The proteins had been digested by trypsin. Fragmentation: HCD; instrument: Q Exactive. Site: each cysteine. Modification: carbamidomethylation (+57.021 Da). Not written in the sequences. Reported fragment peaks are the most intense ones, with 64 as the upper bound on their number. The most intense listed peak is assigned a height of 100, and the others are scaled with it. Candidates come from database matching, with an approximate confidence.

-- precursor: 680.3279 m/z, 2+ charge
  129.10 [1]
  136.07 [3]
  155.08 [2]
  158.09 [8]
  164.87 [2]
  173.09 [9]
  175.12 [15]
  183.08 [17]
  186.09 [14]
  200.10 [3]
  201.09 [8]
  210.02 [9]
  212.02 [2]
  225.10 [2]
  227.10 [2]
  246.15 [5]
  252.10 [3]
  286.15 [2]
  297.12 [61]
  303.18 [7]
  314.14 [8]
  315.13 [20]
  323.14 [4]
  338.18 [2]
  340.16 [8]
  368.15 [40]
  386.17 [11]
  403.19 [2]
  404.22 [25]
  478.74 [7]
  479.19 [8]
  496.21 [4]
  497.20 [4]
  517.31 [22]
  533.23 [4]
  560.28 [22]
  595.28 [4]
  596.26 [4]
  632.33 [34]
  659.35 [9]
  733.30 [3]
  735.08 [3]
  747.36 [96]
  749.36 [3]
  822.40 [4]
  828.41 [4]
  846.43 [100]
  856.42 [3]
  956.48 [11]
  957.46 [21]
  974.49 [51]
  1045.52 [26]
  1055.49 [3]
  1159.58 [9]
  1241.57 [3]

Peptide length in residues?
It has 12 residues.

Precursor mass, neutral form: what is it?
1358.641 Da, found by subtracting 1.00728 from the m/z and multiplying the difference by 2.

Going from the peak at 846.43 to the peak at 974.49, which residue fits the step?
The gap equals 128.06 and corresponds to glutamine (Q), which has a residue mass of 128.06.

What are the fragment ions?
m/z 175.12: y1
m/z 303.18: y2
m/z 404.22: y3
m/z 517.31: y4
m/z 632.33: y5
m/z 747.36: y6
m/z 846.43: y7
m/z 974.49: y8
m/z 1045.52: y9
m/z 1159.58: y10
m/z 201.09: b2
m/z 315.13: b3
m/z 386.17: b4
m/z 158.09: y1-NH3
m/z 286.15: y2-NH3
m/z 828.41: y7-H2O
m/z 956.48: y8-H2O
m/z 957.46: y8-NH3
m/z 478.74: y8-H2O++
m/z 183.08: b2-H2O
m/z 297.12: b3-H2O
m/z 368.15: b4-H2O
m/z 496.21: b5-H2O
m/z 497.20: b5-NH3
m/z 595.28: b6-H2O
m/z 596.26: b6-NH3
m/z 173.09: a2
m/z 186.09: int AN
m/z 200.10: int AQ
m/z 314.14: int NAQ

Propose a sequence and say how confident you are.
EANAQVDDITQR
Chance of being right: 99%

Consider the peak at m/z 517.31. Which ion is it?
Ion y4 is the peak at m/z 517.31: the last 4 residues (ITQR), charge 1+.

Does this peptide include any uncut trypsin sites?
There are none.